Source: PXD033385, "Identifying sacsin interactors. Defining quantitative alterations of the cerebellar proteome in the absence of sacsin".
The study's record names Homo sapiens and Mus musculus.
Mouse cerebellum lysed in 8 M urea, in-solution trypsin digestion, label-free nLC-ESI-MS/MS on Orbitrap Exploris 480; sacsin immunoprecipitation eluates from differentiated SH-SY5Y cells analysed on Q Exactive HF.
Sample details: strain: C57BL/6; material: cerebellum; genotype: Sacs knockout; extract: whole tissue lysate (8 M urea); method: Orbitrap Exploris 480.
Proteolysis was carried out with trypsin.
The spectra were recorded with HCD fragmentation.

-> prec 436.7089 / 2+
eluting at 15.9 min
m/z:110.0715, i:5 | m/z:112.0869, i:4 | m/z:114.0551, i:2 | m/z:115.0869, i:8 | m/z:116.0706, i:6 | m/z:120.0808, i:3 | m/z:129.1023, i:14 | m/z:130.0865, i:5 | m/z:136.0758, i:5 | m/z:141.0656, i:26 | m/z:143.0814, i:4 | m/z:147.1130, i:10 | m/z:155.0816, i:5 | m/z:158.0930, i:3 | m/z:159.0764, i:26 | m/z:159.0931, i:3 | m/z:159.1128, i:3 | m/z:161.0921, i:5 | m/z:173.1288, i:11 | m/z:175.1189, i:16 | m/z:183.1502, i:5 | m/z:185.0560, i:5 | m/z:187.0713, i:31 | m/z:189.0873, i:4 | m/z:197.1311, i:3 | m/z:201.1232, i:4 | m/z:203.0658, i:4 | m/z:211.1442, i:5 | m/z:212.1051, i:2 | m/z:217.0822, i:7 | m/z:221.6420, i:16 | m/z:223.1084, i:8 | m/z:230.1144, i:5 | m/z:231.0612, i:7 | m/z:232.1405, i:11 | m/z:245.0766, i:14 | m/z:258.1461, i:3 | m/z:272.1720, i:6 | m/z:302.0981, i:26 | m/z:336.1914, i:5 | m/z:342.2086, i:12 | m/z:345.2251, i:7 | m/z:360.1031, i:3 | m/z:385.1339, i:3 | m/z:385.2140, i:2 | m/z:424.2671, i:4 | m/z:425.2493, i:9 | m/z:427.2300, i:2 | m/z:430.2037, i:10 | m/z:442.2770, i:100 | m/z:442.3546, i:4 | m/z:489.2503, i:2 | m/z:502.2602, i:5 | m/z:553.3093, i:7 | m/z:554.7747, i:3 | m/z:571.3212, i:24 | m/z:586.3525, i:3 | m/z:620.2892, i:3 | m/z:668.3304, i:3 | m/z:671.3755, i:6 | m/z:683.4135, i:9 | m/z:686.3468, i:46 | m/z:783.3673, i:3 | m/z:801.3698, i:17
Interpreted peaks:
y1 175.1189
y2 232.1405
y3 345.2251
y4 442.2770
y4++ 221.6420
y5 571.3212
y6 686.3468
y7 801.3698
b2 187.0713
b3 302.0981
y1-NH3 158.0930
y4-H2O 424.2671
y4-NH3 425.2493
y5-H2O 553.3093
y6-H2O 668.3304
y7-H2O 783.3673
a2 159.0764
PL-CO internal 183.1502
DD-CO internal 203.0658
PL internal 211.1442
DE-CO internal 217.0822
DD internal 231.0612
DE internal 245.0766
DDE internal 360.1031
immonium R-NH3 112.0869
Interpretation: ADDEPLGR (confidence 99%)
Mods: none
Calculated monoisotopic mass: 871.4036 Da
Precursor error: -0.4 ppm
Protein's organism: Mus musculus
Measured neutral mass: 871.403 Da
Specificity: one end was not made by the enzyme
Order not fixed by the main ion series: none